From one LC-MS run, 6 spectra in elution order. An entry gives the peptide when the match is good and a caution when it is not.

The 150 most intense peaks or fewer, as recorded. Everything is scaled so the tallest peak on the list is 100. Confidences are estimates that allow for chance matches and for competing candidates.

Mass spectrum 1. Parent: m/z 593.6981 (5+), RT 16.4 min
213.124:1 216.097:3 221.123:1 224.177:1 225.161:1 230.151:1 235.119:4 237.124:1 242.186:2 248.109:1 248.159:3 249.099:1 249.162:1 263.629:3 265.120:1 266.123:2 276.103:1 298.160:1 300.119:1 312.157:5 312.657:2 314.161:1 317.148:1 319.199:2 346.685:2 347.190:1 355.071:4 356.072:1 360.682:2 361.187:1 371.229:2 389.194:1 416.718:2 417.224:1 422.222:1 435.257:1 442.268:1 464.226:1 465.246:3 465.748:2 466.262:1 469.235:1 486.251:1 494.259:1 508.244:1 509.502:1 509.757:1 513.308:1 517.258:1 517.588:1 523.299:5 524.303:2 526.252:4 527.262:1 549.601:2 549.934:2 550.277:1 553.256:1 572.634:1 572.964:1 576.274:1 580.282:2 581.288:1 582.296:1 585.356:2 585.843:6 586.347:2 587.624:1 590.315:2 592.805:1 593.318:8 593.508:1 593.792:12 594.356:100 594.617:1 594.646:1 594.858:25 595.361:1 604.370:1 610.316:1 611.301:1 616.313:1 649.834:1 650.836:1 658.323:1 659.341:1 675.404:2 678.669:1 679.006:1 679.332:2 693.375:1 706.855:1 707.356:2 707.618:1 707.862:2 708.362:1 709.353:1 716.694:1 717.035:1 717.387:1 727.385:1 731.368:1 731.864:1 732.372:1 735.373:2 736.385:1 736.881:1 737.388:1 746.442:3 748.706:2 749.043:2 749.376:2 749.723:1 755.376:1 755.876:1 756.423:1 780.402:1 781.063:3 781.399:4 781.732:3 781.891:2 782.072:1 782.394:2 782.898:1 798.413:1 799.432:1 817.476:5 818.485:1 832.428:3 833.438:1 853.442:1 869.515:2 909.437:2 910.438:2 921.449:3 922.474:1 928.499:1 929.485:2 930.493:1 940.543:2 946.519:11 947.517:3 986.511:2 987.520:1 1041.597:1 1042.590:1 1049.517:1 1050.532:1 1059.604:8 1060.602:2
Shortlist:
* HPPHGPPPLGPC(pam)PHGPPPHGPPPDGPPPR with an M+1 precursor (99%)
Intensity explained: 22%
Ion assignments:
b6++ 312.157
y5 523.299
y23+++ isotope 781.399
b2 235.119
b5 526.252
y8 832.428
y23+++ 781.063
y9++ 465.246
b5++ 263.629
y23+++ 2nd isotope 781.732
y22+++ isotope 749.043
y7 735.373
y9++ isotope 465.748
y22+++ 2nd isotope 749.376
b6++ isotope 312.657
y9 929.485
b7++ 360.682
y8++ 416.718
y10 986.511
b16+++ 549.601
y14++ 707.862
y22+++ 748.706
b16+++ isotope 549.934
y5 isotope 524.303
y8 isotope 833.438
y26^5 527.262
b7++ isotope 361.187
y23+++ 3rd isotope 782.072
y13++ 659.341
y20+++ isotope 679.006
y10 isotope 987.520
int PPHG 389.194
b10++ 494.259
b5-H2O 508.244
b4 469.235
y20+++ 678.669
b15+++ 517.258
y14++ isotope 708.362
y15-H2O++ 727.385
y17++ 853.442
b15+++ isotope 517.588
b3-H2O 314.161
y9 isotope 930.493

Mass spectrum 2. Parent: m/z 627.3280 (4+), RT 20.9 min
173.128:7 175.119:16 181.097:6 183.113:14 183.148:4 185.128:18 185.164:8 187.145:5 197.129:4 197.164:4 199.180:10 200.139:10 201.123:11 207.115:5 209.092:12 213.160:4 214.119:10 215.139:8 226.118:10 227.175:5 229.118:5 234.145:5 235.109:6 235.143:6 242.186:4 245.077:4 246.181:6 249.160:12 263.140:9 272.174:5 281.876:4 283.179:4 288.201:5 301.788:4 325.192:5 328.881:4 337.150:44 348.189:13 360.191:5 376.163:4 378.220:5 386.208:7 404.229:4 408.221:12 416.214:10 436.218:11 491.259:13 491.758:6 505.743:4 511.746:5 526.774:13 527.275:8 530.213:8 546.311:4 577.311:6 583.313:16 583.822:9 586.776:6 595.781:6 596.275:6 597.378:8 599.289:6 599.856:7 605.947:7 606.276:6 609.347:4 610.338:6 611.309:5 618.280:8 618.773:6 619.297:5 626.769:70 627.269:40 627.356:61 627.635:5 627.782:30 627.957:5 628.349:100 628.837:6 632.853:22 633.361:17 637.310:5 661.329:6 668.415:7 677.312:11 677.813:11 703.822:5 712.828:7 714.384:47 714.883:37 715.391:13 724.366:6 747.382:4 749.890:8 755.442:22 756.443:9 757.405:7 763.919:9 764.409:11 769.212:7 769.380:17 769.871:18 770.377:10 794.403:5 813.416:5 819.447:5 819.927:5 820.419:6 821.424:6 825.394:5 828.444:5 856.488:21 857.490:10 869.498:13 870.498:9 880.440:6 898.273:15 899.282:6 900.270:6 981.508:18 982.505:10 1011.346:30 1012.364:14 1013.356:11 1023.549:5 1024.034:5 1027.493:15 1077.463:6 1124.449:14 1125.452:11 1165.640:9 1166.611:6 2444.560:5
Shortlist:
* LAYLTAHHTPTSEDLTSATHIVK (90%)
Intensity explained: 10%
Specificity: one end was not made by the enzyme
Ion assignments:
y7 755.442
y8 856.488
b2 185.128
b14++ 769.380
b3 348.189
y8 isotope 857.490
y7 isotope 756.443
y5 597.378
y14++ 749.890
y6 668.415
y2 246.181
y7++ 378.220
b18+++ 637.310

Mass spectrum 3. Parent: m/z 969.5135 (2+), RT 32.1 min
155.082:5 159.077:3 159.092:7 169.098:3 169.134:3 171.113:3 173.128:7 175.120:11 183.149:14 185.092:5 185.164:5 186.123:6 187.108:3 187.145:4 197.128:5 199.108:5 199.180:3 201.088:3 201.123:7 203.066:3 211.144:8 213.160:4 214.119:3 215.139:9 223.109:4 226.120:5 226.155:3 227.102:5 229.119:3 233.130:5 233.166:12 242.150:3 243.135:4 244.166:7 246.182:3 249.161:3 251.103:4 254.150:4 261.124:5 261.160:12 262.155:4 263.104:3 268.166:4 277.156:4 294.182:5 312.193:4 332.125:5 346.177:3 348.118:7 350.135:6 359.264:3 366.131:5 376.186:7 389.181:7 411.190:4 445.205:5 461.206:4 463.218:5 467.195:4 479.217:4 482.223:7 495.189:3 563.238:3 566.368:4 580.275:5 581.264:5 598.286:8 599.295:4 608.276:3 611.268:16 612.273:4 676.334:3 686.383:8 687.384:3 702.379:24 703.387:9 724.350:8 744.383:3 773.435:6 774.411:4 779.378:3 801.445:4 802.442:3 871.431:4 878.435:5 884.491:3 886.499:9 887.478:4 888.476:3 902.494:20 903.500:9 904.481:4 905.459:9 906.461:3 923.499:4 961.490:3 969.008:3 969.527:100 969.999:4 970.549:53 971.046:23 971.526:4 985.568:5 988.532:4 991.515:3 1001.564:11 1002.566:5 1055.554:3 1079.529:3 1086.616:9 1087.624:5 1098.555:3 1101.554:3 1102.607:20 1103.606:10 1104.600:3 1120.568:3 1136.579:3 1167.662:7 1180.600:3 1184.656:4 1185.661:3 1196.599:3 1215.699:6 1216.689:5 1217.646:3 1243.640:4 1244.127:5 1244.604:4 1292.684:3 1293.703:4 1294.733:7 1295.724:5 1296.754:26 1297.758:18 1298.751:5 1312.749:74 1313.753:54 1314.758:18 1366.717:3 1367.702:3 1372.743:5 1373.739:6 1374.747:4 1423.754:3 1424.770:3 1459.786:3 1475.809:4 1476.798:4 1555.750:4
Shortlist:
* LFDSYPITVTVP(ox)EVVSR (70%)
Ion assignments:
y12 1312.749
y12 isotope 1313.753
y6 702.379
y8 902.494
y10 1102.607
y12 2nd isotope 1314.758
b2 261.160
a2 233.166
y1 175.120
y9 1001.564
y10 isotope 1103.606
y6 isotope 703.387
y8 isotope 903.500
b3 376.186
int DSY-H2O 348.118
y12-H2O 1294.733
y11 1215.699
int FDS 350.135
b4 463.218
b4-H2O 445.205
y9 isotope 1002.566
int DSY 366.131
int PIT-H2O 294.182
int FDS-H2O 332.125
y2 262.155
int PIT 312.193
y7 801.445
y13 1475.809
y7 isotope 802.442
y10 2nd isotope 1104.600
y8-H2O 884.491
b5-H2O 608.276

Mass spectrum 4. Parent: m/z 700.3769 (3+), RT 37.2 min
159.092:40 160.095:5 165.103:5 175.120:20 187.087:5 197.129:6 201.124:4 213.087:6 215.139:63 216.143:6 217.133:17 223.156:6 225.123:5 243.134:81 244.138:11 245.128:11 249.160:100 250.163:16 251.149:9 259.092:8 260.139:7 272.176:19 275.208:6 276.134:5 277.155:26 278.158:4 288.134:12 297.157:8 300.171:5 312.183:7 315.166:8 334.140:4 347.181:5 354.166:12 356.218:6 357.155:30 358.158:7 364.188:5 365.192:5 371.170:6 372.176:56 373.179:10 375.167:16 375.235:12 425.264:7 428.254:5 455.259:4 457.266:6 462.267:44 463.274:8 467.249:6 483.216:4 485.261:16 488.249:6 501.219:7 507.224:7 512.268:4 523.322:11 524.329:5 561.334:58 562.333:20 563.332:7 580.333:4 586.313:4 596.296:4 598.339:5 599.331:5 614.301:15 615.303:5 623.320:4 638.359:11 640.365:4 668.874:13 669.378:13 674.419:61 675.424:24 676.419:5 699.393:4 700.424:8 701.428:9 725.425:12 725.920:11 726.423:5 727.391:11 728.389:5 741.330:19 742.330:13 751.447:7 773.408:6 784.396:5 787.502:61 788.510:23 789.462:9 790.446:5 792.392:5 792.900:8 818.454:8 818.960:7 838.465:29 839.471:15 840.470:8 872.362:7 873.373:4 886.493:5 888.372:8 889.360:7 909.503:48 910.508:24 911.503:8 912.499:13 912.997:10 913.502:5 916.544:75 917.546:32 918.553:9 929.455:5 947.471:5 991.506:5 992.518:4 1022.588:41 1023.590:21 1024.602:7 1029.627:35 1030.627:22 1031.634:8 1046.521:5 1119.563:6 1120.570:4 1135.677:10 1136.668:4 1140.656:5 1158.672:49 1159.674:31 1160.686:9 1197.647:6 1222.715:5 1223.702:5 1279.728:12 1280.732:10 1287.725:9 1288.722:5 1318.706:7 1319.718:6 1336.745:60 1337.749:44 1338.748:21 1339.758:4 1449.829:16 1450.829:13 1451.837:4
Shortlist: none found

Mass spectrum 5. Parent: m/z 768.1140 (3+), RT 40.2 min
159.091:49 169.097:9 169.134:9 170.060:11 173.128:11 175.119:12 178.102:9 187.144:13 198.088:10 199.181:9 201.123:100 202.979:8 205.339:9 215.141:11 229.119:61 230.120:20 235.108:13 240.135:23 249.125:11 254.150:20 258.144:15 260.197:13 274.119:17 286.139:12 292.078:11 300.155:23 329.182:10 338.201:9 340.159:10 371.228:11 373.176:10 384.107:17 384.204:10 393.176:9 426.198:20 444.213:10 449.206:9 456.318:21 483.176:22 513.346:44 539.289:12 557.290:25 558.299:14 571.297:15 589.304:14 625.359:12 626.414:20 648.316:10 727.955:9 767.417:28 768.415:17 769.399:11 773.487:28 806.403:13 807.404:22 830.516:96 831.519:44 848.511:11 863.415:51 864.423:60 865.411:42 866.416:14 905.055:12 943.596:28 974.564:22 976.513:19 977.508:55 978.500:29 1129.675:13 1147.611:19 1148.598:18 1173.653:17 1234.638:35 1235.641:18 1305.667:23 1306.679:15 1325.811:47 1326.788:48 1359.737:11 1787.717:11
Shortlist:
* GSFTTILEKPVWLGFLGPVIK (99%)
Intensity explained: 30%
Specificity: one end was not made by the enzyme
Ion assignments:
y8 830.516
imm W 159.091
y12 1325.811
y5 513.346
y8 isotope 831.519
y9 943.596
y7 773.487
y4 456.318
int GPV 254.150
y6 626.414
b11 1173.653
b3-H2O 274.119
b6-H2O 589.304
y10 1129.675
y2 260.197
y16++ 905.055
y15++ 848.511
b12 1359.737
int LEK 371.228
b4 393.176

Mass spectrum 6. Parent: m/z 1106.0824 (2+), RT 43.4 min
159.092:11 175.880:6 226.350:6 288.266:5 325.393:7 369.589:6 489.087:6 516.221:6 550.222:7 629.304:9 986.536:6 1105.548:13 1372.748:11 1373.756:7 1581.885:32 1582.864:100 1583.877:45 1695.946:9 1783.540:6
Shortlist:
* SAGWNIPIGLLYWQ(deam)LPEPR (50%)
Ion assignments:
y13 1582.864
y13 isotope 1583.877
imm W 159.092
y14 1695.946
b6 629.304
b5 516.221

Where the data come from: Digestion was done with trypsin. Tandem mass spectra were obtained on Orbitrap Exploris 240 by means of HCD fragmentation.